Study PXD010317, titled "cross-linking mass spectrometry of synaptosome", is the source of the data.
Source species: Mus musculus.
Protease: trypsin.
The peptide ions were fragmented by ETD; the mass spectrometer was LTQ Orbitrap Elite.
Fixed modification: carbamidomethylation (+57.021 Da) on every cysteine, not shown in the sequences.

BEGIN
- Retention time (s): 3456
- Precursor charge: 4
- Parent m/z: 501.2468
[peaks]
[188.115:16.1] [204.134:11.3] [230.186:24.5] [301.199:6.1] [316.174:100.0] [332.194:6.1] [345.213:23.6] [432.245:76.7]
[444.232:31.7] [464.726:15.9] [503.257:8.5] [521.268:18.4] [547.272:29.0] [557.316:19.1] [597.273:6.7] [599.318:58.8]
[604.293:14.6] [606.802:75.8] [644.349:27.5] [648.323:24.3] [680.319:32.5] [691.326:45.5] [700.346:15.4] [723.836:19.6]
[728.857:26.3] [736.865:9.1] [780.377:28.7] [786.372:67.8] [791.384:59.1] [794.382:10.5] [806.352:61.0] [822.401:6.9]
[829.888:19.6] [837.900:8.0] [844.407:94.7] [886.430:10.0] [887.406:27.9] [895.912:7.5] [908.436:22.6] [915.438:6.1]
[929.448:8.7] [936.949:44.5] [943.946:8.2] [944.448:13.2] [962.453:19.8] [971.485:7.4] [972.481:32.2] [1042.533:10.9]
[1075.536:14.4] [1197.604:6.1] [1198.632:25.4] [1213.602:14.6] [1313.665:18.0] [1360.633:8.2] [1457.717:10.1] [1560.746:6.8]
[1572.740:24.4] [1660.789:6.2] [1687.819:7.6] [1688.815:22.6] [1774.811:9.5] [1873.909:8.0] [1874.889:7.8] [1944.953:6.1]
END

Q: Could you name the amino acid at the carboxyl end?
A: K, that is, lysine.

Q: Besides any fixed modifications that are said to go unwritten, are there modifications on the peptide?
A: Yes; oxidation on M12.

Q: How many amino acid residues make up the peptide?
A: It has 18 residues.

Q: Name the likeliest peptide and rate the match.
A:
1. VLDSDGSDRLHM(ox)SLQQGK	0.99

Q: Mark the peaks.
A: 316.174 is z3+; 844.407 is c15++; 432.245 is c4+; 606.802 is c11++; 786.372 is z14++; 806.352 is c8+; 791.384 is z7+; 599.318 is z10++; 691.326 is c7+; 936.949 is c17++; 680.319 is c12++; 444.232 is z4+; 547.272 is c5+; 780.377 is c14++; 887.406 is z16++; 644.349 is z6+; 728.857 is z13++; 1198.632 is z10+H+; 230.186 is c2+; 1572.740 is z14+H+; 345.213 is c3+; 908.436 is c16++; 962.453 is c9+; 723.836 is c13++; 829.888 is z15++; 557.316 is z5+; 521.268 is z9++; 1313.665 is z11+H+; 188.115 is z2+; 464.726 is z8++; 700.346 is z12++; 604.293 is c6+; 1075.536 is c10+; 944.448 is z17++ 13C; 204.134 is y2+; 1042.533 is z9+H+; 1457.717 is z13+H+; 1774.811 is z16+H+; 929.448 is z8+H+; 943.946 is z17++; 1687.819 is c15+; 332.194 is y3+

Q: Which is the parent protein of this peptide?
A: BAR/IMD domain-containing adapter protein 2 (Baiap2, Q8BKX1), residues 435 to 452.

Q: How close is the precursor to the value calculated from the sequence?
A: Theoretical m/z 501.2469; mass error -0.2 ppm.